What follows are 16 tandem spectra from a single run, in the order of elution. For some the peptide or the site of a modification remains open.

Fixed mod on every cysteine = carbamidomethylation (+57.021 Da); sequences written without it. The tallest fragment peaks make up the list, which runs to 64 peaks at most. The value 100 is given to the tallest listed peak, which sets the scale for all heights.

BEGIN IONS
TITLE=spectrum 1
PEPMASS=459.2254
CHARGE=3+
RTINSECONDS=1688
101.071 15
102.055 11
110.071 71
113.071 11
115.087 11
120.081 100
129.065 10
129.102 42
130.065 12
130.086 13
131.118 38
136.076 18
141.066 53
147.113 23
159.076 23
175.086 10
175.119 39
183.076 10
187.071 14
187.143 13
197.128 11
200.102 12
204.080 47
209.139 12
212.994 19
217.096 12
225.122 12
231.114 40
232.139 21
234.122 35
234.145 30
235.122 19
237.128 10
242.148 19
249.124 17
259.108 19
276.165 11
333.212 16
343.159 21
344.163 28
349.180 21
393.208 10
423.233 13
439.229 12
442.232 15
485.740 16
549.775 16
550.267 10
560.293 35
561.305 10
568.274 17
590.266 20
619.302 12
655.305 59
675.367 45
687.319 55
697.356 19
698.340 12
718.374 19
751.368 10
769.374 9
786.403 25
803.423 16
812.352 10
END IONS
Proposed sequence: EFGASSVHHFTR as its M+1 isotope (0.99)
Labelled peaks: 175.119: y(1); 276.165: y(2); 423.233: y(3); 560.293: y(4); 697.356: y(5); 349.180: y(5)^2; 442.232: y(7)^2; 485.740: y(8)^2; 549.775: y(10)^2; 259.108: b(2)-H2O; 102.055: a(1); 249.124: a(2); 110.071: immonium H; 120.081: immonium F

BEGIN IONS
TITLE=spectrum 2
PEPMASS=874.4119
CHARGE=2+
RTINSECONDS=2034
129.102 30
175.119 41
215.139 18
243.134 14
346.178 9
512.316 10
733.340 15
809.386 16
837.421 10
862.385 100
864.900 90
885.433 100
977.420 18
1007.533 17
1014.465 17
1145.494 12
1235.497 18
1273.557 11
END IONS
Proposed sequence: ELLREEDEMQQNGR as its M+1 isotope (0.99)
Labelled peaks: 175.119: y(1); 346.178: y(3); 733.340: y(6); 862.385: y(7); 977.420: y(8); 1235.497: y(10); 809.386: y(13)^2; 243.134: b(2); 512.316: b(4); 885.433: b(7); 1014.465: b(8); 1145.494: b(9); 1273.557: b(10); 215.139: a(2); 864.900: precursor-H2O^2

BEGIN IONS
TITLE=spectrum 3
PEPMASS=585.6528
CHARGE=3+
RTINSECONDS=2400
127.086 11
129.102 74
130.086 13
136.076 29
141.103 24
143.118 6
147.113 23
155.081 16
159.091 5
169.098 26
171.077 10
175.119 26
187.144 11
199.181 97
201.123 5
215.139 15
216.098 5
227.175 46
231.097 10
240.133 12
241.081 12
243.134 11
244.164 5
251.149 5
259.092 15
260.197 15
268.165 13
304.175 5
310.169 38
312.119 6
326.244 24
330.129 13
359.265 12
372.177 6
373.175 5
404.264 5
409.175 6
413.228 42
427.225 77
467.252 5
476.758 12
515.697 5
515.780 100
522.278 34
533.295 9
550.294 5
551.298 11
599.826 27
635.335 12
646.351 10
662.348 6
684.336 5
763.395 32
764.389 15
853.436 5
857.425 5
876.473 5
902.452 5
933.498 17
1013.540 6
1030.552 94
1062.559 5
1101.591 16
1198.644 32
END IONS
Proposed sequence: IIEEAPAPGLTEETRK as its M+1 isotope (0.99)
Labelled peaks: 147.113: y(1); 404.264: y(3); 533.295: y(4); 662.348: y(5); 763.395: y(6); 876.473: y(7); 933.498: y(8); 467.252: y(8)^2; 1030.552: y(9); 515.780: y(9)^2; 1101.591: y(10); 551.298: y(10)^2; 1198.644: y(11); 599.826: y(11)^2; 635.335: y(12)^2; 764.389: y(14)^2; 227.175: b(2); 129.102: y(1)-H2O; 130.086: y(1)-NH3; 1013.540: y(9)-NH3; 199.181: a(2); 127.086: internal-PG-CO; 141.103: internal-AP-CO; 155.081: internal-PG; 169.098: internal-AP; 187.144: internal-LT-CO; 215.139: internal-LT; 231.097: internal-TE; 240.133: internal-APA; 241.081: internal-EE-H2O; 243.134: internal-IE; 259.092: internal-EE; 268.165: internal-PGL; 312.119: internal-EEA-H2O; 330.129: internal-EEA; 372.177: internal-IEE

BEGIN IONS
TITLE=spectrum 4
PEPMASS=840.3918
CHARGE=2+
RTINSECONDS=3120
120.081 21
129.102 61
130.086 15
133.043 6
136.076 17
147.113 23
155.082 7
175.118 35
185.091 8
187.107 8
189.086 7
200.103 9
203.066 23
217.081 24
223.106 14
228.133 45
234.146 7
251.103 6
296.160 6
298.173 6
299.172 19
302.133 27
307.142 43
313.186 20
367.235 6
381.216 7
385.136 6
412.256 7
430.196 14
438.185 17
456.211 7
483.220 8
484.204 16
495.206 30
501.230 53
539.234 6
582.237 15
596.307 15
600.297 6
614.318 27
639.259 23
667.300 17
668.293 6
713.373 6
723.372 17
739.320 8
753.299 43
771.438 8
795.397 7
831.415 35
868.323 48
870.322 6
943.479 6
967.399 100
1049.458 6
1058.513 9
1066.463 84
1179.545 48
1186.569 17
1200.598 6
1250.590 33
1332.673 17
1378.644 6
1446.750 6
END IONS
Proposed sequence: SDVQALVVDNGSGMCK (0.99)
Labelled peaks: 147.113: y(1); 307.142: y(2); 438.185: y(3); 495.206: y(4); 582.237: y(5); 639.259: y(6); 753.299: y(7); 868.323: y(8); 967.399: y(9); 484.204: y(9)^2; 1066.463: y(10); 1179.545: y(11); 1250.590: y(12); 1378.644: y(13); 203.066: b(2); 302.133: b(3); 430.196: b(4); 501.230: b(5); 614.318: b(6); 713.373: b(7); 129.102: y(1)-H2O; 130.086: y(1)-NH3; 483.220: b(5)-H2O; 596.307: b(6)-H2O; 200.103: internal-QA; 228.133: internal-VQ; 299.172: internal-VQA; 313.186: internal-QAL; 412.256: internal-VQAL; 133.043: immonium C(cam)

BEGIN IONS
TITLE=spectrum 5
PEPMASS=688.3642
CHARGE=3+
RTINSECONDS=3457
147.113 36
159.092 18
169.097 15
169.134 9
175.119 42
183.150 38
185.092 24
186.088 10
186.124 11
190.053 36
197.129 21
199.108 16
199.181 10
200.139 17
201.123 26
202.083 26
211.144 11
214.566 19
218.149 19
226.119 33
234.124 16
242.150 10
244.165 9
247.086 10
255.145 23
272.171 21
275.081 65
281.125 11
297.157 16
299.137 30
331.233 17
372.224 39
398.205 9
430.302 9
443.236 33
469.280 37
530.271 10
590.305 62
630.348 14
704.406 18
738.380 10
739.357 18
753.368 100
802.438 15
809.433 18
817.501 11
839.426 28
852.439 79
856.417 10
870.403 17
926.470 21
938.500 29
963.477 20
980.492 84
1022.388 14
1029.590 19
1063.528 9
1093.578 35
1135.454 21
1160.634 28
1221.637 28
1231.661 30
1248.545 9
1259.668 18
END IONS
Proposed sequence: LPSNVSDKQIQVYFGNPR as its M+1 isotope (0.99)
Labelled peaks: 175.119: y(1); 272.171: y(2); 443.236: y(4); 590.305: y(5); 753.368: y(6); 852.439: y(7); 980.492: y(8); 1093.578: y(9); 1221.637: y(10); 926.470: y(16)^2; 211.144: b(2); 255.145: y(2)-NH3; 963.477: y(8)-NH3; 183.150: a(2); 281.125: internal-PSN-H2O; 299.137: internal-PSN; 398.205: internal-PSNV; 469.280: internal-QIQV

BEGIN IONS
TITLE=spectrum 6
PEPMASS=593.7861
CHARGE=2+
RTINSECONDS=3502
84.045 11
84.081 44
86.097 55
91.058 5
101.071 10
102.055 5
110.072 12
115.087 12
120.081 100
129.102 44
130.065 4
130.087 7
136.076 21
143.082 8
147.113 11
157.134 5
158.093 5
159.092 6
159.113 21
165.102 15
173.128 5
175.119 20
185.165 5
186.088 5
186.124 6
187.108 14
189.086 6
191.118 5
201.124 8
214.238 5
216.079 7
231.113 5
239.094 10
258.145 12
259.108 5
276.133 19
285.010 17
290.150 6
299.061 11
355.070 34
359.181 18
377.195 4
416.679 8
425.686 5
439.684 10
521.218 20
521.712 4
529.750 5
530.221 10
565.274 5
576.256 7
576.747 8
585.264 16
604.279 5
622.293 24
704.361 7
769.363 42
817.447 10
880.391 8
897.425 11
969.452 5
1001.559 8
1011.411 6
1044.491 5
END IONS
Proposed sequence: AAFQFGSTW[+15.9949]R (0.75)
Labelled peaks: 175.119: y(1); 377.195: y(2); 769.363: y(6); 897.425: y(7); 1044.491: y(8); 143.082: b(2); 290.150: b(3); 565.274: b(5); 622.293: b(6); 158.093: y(1)-NH3; 359.181: y(2)-H2O; 880.391: y(7)-NH3; 115.087: a(2); 84.045: immonium Q-NH3; 101.071: immonium Q; 120.081: immonium F; 159.092: immonium W

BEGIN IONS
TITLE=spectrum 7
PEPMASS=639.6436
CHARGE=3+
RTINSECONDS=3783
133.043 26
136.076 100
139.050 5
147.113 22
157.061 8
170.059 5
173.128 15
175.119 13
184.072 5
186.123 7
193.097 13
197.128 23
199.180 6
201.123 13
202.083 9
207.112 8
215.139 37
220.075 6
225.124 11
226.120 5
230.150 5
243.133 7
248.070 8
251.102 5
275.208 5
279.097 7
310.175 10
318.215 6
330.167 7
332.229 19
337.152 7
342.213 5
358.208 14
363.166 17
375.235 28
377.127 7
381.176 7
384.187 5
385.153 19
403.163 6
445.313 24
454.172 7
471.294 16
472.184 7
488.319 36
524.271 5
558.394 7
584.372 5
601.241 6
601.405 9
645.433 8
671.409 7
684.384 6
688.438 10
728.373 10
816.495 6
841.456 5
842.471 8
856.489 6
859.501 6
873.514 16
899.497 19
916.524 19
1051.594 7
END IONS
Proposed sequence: EICSFGSGYGGNSILGK[+43.0058]K (0.75); or EICSFGSGYGGNSLLGK[+43.0058]K (0.10)
The I/L forms fit the peaks equally well.
Labelled peaks (top candidate): 147.113: y(1); 318.215: y(2); 375.235: y(3); 488.319: y(4); 601.405: y(5); 688.438: y(6); 859.501: y(8); 916.524: y(9); 243.133: b(2); 403.163: b(3); 358.208: y(3)-NH3; 471.294: y(4)-NH3; 584.372: y(5)-NH3; 671.409: y(6)-NH3; 842.471: y(8)-NH3; 899.497: y(9)-NH3; 225.124: b(2)-H2O; 385.153: b(3)-H2O; 472.184: b(4)-H2O; 215.139: a(2); 173.128: internal-SI-CO; 184.072: internal-NS-H2O; 201.123: internal-SI; 202.083: internal-NS; 220.075: internal-CS-CO; 248.070: internal-CS; 342.213: internal-LGK[+43.0058]; 133.043: immonium C(cam); 136.076: immonium Y

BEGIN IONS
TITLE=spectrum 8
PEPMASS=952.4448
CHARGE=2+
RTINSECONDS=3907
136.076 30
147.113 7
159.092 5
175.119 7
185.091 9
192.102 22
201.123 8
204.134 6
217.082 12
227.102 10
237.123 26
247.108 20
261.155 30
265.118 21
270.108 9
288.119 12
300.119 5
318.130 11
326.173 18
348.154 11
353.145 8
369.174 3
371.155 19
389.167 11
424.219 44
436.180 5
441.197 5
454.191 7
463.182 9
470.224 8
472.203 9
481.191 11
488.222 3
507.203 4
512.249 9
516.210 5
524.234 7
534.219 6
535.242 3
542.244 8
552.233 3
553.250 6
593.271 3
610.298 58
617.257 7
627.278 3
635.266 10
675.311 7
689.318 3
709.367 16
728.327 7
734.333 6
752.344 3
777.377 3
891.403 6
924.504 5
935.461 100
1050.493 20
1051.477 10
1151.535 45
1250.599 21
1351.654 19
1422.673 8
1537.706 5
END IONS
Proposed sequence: YTTN[+0.9840]ATVTDPEVWYGGK as its M+1 isotope (0.90)
Labelled peaks: 147.113: y(1); 204.134: y(2); 261.155: y(3); 424.219: y(4); 610.298: y(5); 709.367: y(6); 935.461: y(8); 1050.493: y(9); 1151.535: y(10); 1250.599: y(11); 1351.654: y(12); 1537.706: y(14); 265.118: b(2); 481.191: b(4); 552.233: b(5); 752.344: b(7); 593.271: y(5)-NH3; 247.108: b(2)-H2O; 348.154: b(3)-H2O; 463.182: b(4)-H2O; 534.219: b(5)-H2O; 635.266: b(6)-H2O; 734.333: b(7)-H2O; 237.123: a(2); 524.234: a(5); 201.123: internal-TV; 217.082: internal-TN[+0.9840]; 227.102: internal-PE; 270.108: internal-TN[+0.9840]A-H2O; 288.119: internal-TN[+0.9840]A; 300.119: internal-TTN[+0.9840]-H2O; 318.130: internal-TTN[+0.9840]; 326.173: internal-PEV; 389.167: internal-TTN[+0.9840]A; 441.197: internal-DPEV; 512.249: internal-PEVW; 675.311: internal-PEVWY; 136.076: immonium Y; 159.092: immonium W

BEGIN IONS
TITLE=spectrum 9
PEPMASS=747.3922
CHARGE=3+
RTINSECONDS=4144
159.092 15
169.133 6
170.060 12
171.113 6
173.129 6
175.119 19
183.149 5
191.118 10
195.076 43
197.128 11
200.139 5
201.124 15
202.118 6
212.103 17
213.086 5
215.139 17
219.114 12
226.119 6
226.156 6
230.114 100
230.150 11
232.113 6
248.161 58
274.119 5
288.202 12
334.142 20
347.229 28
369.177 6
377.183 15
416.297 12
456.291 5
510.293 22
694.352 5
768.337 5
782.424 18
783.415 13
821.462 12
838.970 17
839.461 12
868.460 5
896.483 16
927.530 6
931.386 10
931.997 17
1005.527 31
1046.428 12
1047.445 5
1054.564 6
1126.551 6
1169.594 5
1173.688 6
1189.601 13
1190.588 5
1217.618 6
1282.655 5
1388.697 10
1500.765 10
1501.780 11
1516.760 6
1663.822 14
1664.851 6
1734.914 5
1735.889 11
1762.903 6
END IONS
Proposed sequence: TQFADLTENERLPTIYVTK as its M+1 isotope (0.99)
Labelled peaks: 248.161: y(2); 347.229: y(3); 510.293: y(4); 782.424: y(13)^2; 838.970: y(14)^2; 896.483: y(15)^2; 931.997: y(16)^2; 1005.527: y(17)^2; 230.114: b(2); 377.183: b(3); 230.150: y(2)-H2O; 212.103: b(2)-H2O; 213.086: b(2)-NH3; 202.118: a(2); 173.129: internal-VT-CO; 191.118: internal-FA-CO; 197.128: internal-LT-H2O; 201.124: internal-VT; 215.139: internal-LT; 219.114: internal-FA; 334.142: internal-FAD

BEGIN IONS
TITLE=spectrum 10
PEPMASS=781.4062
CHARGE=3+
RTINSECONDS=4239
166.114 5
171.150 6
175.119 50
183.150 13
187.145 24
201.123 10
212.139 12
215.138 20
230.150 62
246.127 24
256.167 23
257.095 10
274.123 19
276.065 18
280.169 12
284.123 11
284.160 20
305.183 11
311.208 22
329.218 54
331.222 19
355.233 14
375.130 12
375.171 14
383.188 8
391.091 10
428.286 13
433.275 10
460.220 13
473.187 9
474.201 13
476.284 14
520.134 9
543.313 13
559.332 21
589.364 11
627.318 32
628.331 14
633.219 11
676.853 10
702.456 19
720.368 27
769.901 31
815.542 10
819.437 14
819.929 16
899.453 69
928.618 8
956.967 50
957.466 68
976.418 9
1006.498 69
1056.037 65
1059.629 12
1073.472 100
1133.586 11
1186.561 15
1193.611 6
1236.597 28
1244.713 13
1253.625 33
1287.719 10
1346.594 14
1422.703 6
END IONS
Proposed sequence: TKVVDCVVSVPSFFTDVERR as its M+2 isotope (0.99)
Labelled peaks: 175.119: y(1); 331.222: y(2); 166.114: y(2)^2; 559.332: y(4); 280.169: y(4)^2; 1253.625: y(10); 627.318: y(10)^2; 676.853: y(11)^2; 720.368: y(12)^2; 769.901: y(13)^2; 819.437: y(14)^2; 899.453: y(15)^2; 956.967: y(16)^2; 1006.498: y(17)^2; 1056.037: y(18)^2; 230.150: b(2); 329.218: b(3); 428.286: b(4); 543.313: b(5); 1236.597: y(10)-NH3; 1422.703: y(12)-NH3; 212.139: b(2)-H2O; 311.208: b(3)-H2O; 276.065: internal-DC; 284.160: internal-SVP; 474.201: internal-VVDC; 957.466: y(16)^2 isotope

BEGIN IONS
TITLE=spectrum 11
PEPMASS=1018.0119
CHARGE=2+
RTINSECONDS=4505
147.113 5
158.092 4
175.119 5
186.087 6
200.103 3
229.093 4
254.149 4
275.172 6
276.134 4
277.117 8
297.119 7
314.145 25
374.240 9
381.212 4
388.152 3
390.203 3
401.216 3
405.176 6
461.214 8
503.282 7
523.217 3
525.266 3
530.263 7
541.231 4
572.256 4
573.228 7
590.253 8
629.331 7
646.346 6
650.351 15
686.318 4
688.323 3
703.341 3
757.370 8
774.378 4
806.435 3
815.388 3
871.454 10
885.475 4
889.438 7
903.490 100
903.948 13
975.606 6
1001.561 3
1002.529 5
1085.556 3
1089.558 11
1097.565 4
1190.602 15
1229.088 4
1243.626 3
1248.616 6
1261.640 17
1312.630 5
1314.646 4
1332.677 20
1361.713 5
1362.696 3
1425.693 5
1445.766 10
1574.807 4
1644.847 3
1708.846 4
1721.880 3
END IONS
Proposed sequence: NNPPSVLYM[+15.9949]LGADEGALTR as its M+1 isotope (0.80)
Labelled peaks: 175.119: y(1); 646.346: y(6); 889.438: y(9); 1002.529: y(10); 1312.630: y(12); 1425.693: y(13); 1708.846: y(16); 229.093: b(2); 158.092: y(1)-NH3; 629.331: y(6)-NH3; 815.388: y(8)-NH3; 1085.556: y(11)-CH4SO; 1248.616: y(12)-CH4SO; 1361.713: y(13)-CH4SO

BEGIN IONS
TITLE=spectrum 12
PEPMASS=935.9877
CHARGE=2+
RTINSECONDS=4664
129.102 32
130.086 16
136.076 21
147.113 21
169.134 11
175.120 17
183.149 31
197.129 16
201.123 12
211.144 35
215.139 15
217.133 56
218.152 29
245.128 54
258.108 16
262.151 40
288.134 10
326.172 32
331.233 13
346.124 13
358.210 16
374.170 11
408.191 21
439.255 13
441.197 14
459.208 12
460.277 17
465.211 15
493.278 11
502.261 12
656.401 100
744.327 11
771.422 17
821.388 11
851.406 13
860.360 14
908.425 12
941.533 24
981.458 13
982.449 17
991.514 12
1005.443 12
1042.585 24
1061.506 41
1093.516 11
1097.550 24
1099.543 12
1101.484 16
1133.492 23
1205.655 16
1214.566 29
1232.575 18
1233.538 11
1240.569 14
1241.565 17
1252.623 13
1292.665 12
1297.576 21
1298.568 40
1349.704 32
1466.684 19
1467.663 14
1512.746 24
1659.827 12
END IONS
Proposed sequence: IPFYGSYTGIDPVEIAK as its M+1 isotope (0.99)
Labelled peaks: 147.113: y(1); 218.152: y(2); 331.233: y(3); 460.277: y(4); 656.401: y(6); 771.422: y(7); 941.533: y(9); 1042.585: y(10); 1205.655: y(11); 1292.665: y(12); 1349.704: y(13); 1512.746: y(14); 1659.827: y(15); 211.144: b(2); 358.210: b(3); 1099.543: b(10); 1214.566: b(11); 129.102: y(1)-H2O; 130.086: y(1)-NH3; 201.123: y(2)-NH3; 183.149: a(2); 326.172: internal-IDP; 408.191: internal-PFY; 439.255: internal-PVEI; 441.197: internal-DPVE; 465.211: internal-PFYG; 136.076: immonium Y

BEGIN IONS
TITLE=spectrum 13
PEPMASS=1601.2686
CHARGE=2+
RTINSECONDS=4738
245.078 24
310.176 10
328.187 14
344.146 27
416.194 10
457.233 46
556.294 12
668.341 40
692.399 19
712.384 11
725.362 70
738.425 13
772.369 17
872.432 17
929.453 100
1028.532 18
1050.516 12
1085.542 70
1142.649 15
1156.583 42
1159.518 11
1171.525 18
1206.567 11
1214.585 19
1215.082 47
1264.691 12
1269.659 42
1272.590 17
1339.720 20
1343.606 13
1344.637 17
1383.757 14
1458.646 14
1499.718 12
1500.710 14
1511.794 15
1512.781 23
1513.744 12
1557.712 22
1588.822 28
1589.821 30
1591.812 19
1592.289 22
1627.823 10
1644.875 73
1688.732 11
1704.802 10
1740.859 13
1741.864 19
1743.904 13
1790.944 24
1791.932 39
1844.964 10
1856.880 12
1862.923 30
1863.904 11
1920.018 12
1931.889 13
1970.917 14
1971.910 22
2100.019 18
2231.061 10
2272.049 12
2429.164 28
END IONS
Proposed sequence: LVDEVTDPTMKDDNDEILAGVGFGPNFYK as its M+2 isotope (0.60); or LVDEVTDPTMKDDN[+0.9840]DEILAGVGFGPNFYK as its M+1 isotope (0.35)
The extra dalton could be deamidation or an isotope peak.
Labelled peaks (top candidate): 310.176: y(2); 668.341: y(5); 725.362: y(6); 872.432: y(7); 929.453: y(8); 1085.542: y(10); 1156.583: y(11); 1269.659: y(12); 1511.794: y(14); 1740.859: y(16); 1970.917: y(18); 1214.585: y(22)^2; 328.187: b(3); 457.233: b(4); 556.294: b(5); 772.369: b(7); 1344.637: b(12); 1688.732: b(15); 245.078: internal-DE; 344.146: internal-VDE; 416.194: internal-FGPN; 1215.082: y(22)^2 isotope; 1741.864: y(16) isotope; 1971.910: y(18) isotope

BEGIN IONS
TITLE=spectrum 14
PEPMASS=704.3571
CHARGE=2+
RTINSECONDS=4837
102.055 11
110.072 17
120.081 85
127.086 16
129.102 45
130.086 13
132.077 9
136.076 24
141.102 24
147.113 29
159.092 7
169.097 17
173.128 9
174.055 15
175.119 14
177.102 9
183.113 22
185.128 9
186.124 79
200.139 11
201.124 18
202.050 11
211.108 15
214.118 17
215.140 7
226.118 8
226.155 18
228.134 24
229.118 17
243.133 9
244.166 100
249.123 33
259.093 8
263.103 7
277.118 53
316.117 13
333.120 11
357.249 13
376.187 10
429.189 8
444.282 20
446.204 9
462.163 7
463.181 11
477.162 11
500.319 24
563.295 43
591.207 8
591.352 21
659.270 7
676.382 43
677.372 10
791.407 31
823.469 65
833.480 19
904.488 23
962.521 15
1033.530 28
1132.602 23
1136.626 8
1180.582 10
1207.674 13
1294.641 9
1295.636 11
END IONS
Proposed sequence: INW[+31.9898]EELFSLPK (0.90)
Labelled peaks: 147.113: y(1); 244.166: y(2); 357.249: y(3); 444.282: y(4); 591.352: y(5); 833.480: y(7); 962.521: y(8); 1180.582: y(9); 1294.641: y(10); 228.134: b(2); 446.204: b(3); 129.102: y(1)-H2O; 130.086: y(1)-NH3; 226.155: y(2)-H2O; 211.108: b(2)-NH3; 200.139: a(2); 462.163: internal-NW[+31.9898]E; 477.162: internal-W[+31.9898]EE; 591.207: internal-NW[+31.9898]EE; 102.055: immonium E; 120.081: immonium F; 159.092: immonium W; 1295.636: y(10) isotope

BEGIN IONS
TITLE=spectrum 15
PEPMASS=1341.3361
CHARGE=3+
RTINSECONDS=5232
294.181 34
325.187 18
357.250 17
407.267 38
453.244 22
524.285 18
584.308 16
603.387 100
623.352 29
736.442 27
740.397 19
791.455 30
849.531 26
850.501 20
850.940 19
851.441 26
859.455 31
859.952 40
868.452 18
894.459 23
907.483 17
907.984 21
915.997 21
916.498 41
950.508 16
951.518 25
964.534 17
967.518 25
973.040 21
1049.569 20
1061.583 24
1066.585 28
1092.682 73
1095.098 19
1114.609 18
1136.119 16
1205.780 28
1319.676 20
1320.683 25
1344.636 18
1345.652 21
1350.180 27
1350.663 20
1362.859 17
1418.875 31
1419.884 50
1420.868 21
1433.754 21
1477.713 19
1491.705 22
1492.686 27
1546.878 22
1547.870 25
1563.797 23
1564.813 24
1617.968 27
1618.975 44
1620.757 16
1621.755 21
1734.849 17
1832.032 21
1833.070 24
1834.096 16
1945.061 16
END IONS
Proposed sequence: QAAIEAGVQVVPGTPGPVESAQQ[+0.9840]ALEFCETYGMPVIFK as its M+2 isotope (0.30); or QAAIEAGVQVVPGTPGPVESAQQALEFCETYGMPVIFK as its M+3 isotope (0.30); or QAAIEAGVQVVPGTPGPVESAQ[+0.9840]QALEFCETYGMPVIFK as its M+2 isotope (0.25)
The extra dalton could be deamidation or an isotope peak.
Labelled peaks (top candidate): 294.181: y(2); 407.267: y(3); 603.387: y(5); 791.455: y(7); 1344.636: y(11); 1491.705: y(12); 1620.757: y(13); 1477.713: y(27)^2; 584.308: b(6); 740.397: b(8); 868.452: b(9); 967.518: b(10); 1066.585: b(11); 851.441: b(9)-NH3; 950.508: b(10)-NH3; 1049.569: b(11)-NH3; 951.518: b(10)-NH3 isotope; 1621.755: y(13) isotope

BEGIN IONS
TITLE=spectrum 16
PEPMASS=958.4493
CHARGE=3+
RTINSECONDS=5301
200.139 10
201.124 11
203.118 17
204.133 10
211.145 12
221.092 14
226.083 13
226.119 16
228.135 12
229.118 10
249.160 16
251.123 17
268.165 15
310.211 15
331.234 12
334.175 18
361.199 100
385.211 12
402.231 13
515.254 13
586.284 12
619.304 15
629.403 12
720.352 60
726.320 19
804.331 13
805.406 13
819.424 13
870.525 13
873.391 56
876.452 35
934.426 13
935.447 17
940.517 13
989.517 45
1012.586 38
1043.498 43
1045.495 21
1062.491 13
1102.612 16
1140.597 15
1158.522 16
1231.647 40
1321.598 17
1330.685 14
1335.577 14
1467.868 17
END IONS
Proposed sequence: LYPQCGPYTPLGGFYDGLFYSDWR as its M+1 isotope (0.90)
Labelled peaks: 361.199: y(2); 726.320: y(5); 873.391: y(6); 1043.498: y(8); 1158.522: y(9); 1321.598: y(10); 249.160: a(2); 228.135: internal-LGG; 268.165: internal-PLG

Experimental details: This one is from Dreissena polymorpha. The digestion used trypsin. Instrument for these spectra: Q Exactive.